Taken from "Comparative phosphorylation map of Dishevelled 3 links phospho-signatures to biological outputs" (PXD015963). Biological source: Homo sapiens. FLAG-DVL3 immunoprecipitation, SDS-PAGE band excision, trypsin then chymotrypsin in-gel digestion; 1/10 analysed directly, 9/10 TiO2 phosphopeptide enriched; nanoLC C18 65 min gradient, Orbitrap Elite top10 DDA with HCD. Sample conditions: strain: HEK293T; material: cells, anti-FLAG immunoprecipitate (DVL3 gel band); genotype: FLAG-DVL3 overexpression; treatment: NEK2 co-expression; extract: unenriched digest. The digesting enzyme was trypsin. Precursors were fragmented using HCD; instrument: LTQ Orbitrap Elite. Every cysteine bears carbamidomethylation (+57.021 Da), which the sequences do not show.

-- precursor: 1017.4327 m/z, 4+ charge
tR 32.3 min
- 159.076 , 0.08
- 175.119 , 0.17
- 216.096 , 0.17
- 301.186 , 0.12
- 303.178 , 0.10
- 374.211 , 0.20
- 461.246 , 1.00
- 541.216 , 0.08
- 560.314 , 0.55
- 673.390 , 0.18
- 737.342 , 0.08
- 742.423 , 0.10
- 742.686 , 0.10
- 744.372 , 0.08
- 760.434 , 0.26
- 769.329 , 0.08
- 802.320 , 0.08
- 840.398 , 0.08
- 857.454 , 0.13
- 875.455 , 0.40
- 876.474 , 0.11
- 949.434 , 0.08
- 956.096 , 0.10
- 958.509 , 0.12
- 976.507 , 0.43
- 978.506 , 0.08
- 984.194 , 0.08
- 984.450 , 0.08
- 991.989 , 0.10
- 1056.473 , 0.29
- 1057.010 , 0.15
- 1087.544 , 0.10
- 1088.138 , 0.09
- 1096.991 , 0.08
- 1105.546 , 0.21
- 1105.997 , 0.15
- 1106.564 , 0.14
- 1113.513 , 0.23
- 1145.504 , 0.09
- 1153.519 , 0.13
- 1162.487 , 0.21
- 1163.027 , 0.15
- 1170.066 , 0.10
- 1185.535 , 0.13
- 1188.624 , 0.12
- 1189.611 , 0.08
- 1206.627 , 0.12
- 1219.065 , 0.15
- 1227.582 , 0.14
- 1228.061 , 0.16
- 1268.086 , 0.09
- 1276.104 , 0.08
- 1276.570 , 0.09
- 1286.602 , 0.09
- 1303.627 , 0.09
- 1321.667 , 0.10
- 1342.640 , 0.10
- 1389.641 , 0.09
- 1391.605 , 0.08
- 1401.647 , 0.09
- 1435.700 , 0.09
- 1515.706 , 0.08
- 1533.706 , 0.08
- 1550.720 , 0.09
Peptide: TGGIGDSRPPS(ph)FHPHAGGGSQENLDNDT(ph)ETDSLVSAQR (0.35); else TGGIGDSRPPSFHPHAGGGS(ph)QENLDNDT(ph)ETDSLVSAQR (0.30); else TGGIGDS(ph)RPPSFHPHAGGGSQENLDNDT(ph)ETDSLVSAQR (0.10)
The peaks do not settle the modification site.
Peak identities (best match): 159.076 b2, 175.119 y1, 216.096 b3, 303.178 y2, 374.211 y3, 461.246 y4, 560.314 y5, 673.390 y6, 742.423 y7-H2O, 744.372 b8, 760.434 y7, 857.454 y8-H2O, 875.455 y8, 958.509 y9-H2O, 976.507 y9, 1056.473 b22-H3PO4^2+, 1087.544 y10-H2O, 1105.546 y10, 1113.513 b23-H3PO4^2+, 1162.487 b23^2+, 1170.066 b24-H3PO4^2+, 1227.582 b25-H3PO4^2+, 1276.570 b25^2+, 1303.627 y12-H3PO4